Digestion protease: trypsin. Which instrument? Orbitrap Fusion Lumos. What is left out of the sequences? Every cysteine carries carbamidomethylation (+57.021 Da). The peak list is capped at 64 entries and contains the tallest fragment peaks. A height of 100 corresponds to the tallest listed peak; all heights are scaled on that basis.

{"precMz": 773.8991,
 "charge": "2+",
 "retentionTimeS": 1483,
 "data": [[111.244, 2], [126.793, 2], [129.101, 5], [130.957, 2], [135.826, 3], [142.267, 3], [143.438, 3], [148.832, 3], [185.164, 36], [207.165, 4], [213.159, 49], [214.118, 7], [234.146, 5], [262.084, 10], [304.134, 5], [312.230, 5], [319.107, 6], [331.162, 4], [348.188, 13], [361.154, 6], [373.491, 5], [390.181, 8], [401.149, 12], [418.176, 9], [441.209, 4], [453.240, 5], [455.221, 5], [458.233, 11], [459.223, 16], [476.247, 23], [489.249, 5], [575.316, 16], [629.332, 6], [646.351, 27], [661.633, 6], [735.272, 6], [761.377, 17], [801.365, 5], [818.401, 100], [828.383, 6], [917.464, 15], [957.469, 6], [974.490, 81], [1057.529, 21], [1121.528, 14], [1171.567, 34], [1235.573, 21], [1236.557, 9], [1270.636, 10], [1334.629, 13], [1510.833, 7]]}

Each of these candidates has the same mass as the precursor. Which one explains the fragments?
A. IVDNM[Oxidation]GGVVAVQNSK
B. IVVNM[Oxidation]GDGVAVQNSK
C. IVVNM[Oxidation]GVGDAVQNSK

Option: C; peptide: IVVNM[Oxidation]GVGDAVQNSK.

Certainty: 0.99
Marked peaks: 818.401 -> y8, 974.490 -> y10, 213.159 -> b2, 185.164 -> a2, 1171.567 -> y12-CH4SO, 646.351 -> y6, 476.247 -> y4, 1235.573 -> y12, 1057.529 -> y11-CH4SO, 761.377 -> y7, 459.223 -> y4-NH3, 575.316 -> y5, 917.464 -> y9, 1121.528 -> y11, 348.188 -> y3, 1334.629 -> y13, 458.233 -> y4-H2O, 262.084 -> internal NM[Oxidation], 1270.636 -> y13-CH4SO, 418.176 -> internal VNM[Oxidation]G, 214.118 -> internal VN, 319.107 -> internal NM[Oxidation]G, 957.469 -> y10-NH3, 629.332 -> y6-NH3, 361.154 -> internal VNM[Oxidation], 801.365 -> y8-NH3, 234.146 -> y2, 312.230 -> b3, 304.134 -> internal M[Oxidation]GV, 129.101 -> y1-H2O, 331.162 -> y3-NH3